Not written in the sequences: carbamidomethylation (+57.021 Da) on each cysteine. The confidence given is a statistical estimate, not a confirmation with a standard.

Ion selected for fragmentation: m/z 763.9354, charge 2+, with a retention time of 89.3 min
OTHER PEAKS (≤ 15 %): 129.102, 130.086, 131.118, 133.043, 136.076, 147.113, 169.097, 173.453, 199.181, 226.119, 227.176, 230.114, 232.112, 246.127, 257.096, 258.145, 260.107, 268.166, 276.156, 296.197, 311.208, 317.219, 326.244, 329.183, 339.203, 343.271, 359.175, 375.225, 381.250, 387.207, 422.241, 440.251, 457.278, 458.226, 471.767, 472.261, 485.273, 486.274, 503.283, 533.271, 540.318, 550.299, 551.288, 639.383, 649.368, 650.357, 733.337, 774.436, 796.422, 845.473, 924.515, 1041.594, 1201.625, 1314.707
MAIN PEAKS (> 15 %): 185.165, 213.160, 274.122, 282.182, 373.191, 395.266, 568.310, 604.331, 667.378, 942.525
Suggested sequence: VIICVPAGITQVEK, 99%
PTMs: only the fixed ones; Chemical formula: C68H119N17O20S; Error: +1.6 ppm; Intensity explained: 75%; Backbone bonds with an ion: 11 of 13; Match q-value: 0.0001; Species: Fusobacterium nucleatum
Peak assignments:
129.102	y1-H2O
130.086	y1-NH3
133.043	Imm-C(cam)
147.113	y1
169.097	internal PA
185.165	a2
199.181	internal II-CO
213.160	b2
226.119	internal PAG
227.176	internal II
230.114	internal TQ
232.112	internal CV-CO
246.127	internal IC-CO
258.145	y2-H2O
260.107	internal CV
268.166	internal VPA
274.122	internal IC
276.156	y2
326.244	b3
329.183	internal TQV
339.203	internal PAGI
373.191	internal ICV
375.225	y3
387.207	internal IIC
440.251	internal PAGIT
458.226	internal TQVE
471.767	y9++
485.273	y4-H2O
486.274	b4
503.283	y4
568.310	internal PAGITQ
604.331	y5
774.436	y7
845.473	y8
924.515	y9-H2O
942.525	y9
1041.594	y10
1201.625	y11
1314.707	y12

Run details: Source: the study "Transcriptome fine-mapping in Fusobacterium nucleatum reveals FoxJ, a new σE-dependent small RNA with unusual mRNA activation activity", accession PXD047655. Sample species: Fusobacterium nucleatum subsp. nucleatum ATCC 23726. Recorded for this sample: strain: ATCC 23726; material: cells; genome: NZ_CP028109.1. Digestion protease: trypsin. The spectra come from Orbitrap Fusion, and fragmentation was by HCD.